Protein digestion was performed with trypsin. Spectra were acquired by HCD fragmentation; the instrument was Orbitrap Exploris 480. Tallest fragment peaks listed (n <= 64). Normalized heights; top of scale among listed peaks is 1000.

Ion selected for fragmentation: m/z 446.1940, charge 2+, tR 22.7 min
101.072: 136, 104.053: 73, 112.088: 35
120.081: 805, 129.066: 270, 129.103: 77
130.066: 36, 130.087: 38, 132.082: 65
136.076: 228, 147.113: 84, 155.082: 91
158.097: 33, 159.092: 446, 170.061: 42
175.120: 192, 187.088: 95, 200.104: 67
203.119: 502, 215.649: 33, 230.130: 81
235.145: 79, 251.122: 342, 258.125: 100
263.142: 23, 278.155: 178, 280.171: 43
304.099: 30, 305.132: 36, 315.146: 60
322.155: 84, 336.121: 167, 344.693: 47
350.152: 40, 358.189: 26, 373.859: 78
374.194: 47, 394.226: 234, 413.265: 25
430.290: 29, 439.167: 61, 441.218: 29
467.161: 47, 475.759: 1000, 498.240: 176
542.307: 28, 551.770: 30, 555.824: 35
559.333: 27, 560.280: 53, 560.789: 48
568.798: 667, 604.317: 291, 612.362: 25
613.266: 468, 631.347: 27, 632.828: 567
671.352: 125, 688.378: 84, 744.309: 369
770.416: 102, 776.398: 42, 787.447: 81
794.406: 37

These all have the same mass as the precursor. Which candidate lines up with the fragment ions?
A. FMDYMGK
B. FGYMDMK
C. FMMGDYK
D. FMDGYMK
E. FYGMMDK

D = FMDGYMK. In terms of matched b and y ions, the counts are 4 for A, 3 for B, 3 for C, 6 for D and 2 for E.

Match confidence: 99%
Peak annotations: {"104.053": "imm M", "120.081": "imm F", "129.103": "y1-H2O", "130.087": "y1-NH3", "136.076": "imm Y", "147.113": "y1", "251.122": "a2", "278.155": "y2", "304.099": "int MDG", "336.121": "int DGY", "441.218": "y3", "467.161": "int MDGY", "498.240": "y4", "613.266": "y5", "744.309": "y6"}
Probable second peptide in the scan: AGAWYVEEVRR, 3+, precursor 445.90. Ions: b2 129.066, y1 175.120, b3 200.104, y3 430.290, y4 559.333, y5 688.378, y6 787.447